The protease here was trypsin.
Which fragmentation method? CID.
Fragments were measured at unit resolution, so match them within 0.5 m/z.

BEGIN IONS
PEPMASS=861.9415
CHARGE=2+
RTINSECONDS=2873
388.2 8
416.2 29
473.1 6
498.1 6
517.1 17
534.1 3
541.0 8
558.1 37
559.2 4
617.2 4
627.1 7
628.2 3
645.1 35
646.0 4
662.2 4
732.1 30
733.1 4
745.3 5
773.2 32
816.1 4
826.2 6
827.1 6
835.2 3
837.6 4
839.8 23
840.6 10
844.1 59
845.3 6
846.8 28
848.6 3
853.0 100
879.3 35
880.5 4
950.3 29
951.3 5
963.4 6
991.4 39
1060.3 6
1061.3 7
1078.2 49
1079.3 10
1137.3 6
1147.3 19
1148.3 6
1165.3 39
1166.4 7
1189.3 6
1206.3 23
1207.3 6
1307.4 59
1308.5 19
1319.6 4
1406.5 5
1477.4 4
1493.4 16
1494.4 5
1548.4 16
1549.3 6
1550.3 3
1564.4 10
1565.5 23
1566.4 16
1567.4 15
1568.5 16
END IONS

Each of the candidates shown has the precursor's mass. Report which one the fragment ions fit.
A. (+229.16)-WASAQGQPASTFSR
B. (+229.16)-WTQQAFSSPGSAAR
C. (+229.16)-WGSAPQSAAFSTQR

Answer: B
Match counts for b and y ions: 7 for A, 18 for B and 6 for C.

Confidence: 99%
Ions assigned: 853.0 -> parent-18(2+); 1307.4 -> y13; 844.1 -> b5; 1078.2 -> y11; 991.4 -> b6; 1165.3 -> b8; 558.1 -> y6; 645.1 -> y7 or b3; 879.3 -> y9; 773.2 -> b4; 732.1 -> y8; 416.2 -> b1; 950.3 -> y10; 1206.3 -> y12; 1147.3 -> b8-18; 1308.5 -> y13 iso1; 517.1 -> b2; 1548.4 -> b13; 1079.3 -> y11 iso1; 541.0 -> y6-17; 388.2 -> a1; 1166.4 -> b8 iso1; 1189.3 -> y12-17; 1207.3 -> y12 iso1; 1549.3 -> b13 iso1; 826.2 -> b5-18; 963.4 -> a6; 1137.3 -> a8; 845.3 -> b5 iso1; 745.3 -> a4; 1406.5 -> b11; 951.3 -> y10 iso1; 816.1 -> a5; 733.1 -> y8 iso1; 1319.6 -> b10; 559.2 -> y6 iso1; 1477.4 -> b12; 617.2 -> a3; 880.5 -> y9 iso1